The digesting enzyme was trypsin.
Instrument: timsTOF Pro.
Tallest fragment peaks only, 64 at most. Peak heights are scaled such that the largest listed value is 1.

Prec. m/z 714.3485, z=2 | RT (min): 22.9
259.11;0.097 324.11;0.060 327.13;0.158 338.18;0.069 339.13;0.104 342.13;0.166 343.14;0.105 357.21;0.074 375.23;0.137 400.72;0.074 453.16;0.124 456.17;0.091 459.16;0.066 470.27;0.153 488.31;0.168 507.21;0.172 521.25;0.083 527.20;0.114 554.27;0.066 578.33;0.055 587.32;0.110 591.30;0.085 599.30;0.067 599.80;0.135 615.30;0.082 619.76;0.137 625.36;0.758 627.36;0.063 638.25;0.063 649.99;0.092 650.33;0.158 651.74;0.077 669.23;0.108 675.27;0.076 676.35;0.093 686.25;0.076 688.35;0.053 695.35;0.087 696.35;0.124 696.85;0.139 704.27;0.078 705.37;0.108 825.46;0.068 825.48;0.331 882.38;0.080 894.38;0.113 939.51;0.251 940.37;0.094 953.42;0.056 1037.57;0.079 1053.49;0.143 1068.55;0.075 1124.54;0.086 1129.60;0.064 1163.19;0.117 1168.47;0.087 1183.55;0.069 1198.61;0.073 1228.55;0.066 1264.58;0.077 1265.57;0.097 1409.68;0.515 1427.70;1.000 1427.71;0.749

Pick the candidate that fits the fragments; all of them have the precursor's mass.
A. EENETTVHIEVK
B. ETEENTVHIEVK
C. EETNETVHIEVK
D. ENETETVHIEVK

B, that is, ETEENTVHIEVK. Ion types: b and y; matched: 6 for A, 10 for B, 7 for C and 6 for D.

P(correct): 0.99
Fragment matches: {"375.23": "y(3)", "488.31": "y(4)", "625.36": "y(5)", "825.48": "y(7)", "939.51": "y(8)", "470.27": "y(8)++", "1068.55": "y(9)", "599.30": "y(10)++", "704.27": "b(6)", "1053.49": "b(9)", "357.21": "y(3)-H2O", "342.13": "b(3)-H2O", "686.25": "b(6)-H2O", "1264.58": "b(11)-NH3", "1427.70": "prec", "1265.57": "b(11)-NH3 13C"}